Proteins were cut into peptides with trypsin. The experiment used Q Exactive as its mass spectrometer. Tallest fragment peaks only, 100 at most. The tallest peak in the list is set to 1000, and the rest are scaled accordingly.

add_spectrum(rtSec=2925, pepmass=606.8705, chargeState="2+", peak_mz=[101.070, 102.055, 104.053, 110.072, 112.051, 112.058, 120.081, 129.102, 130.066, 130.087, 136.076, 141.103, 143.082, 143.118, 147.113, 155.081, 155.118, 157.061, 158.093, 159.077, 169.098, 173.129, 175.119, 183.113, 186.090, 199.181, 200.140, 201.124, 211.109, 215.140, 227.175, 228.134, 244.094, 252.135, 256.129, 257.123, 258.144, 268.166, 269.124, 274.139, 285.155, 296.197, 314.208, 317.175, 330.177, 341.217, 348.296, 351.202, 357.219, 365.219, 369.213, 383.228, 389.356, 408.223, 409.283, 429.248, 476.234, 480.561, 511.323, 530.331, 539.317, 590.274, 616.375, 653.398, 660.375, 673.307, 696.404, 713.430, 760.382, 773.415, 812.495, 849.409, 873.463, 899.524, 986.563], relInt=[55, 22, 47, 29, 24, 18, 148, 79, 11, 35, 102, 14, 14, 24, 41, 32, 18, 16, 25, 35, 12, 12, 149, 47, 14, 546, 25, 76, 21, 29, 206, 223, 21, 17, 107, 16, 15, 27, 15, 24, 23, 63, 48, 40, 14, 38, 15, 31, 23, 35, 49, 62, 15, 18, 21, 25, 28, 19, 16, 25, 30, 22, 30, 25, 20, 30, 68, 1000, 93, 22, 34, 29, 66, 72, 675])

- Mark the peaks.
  {"y1 +R": 175.119, "y6": 616.375, "y7 +P": 713.430, "y7++": 357.219, "y8 +V": 812.495, "y9 +S": 899.524, "y10 +S": 986.563, "b2 +LI": 227.175, "b3 +S": 314.208, "y1-NH3": 158.093, "y4-NH3": 429.248, "y7-NH3": 696.404, "b3-H2O": 296.197, "b4-H2O": 383.228, "a2": 199.181, "internal PG": 155.081, "internal TG": 159.077, "internal IS-CO": 173.129, "internal IS-H2O": 183.113, "internal IS": 201.124, "internal LT": 215.140, "internal SSV-H2O": 256.129, "internal PGL": 268.166, "internal SSV": 274.139, "internal PGLT": 369.213, "internal PGLTGI": 539.317}

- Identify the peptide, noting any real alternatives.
  LISSVPGLTGIR
Confidence: 0.99
Looks chimeric with: LNLLGLNAEEK, 2+, precursor 607.34. Ions: y1 147.113, b2 228.134, b3 341.217, y4 476.234, b5 511.323, y5 590.274, y7 760.382, y8 873.463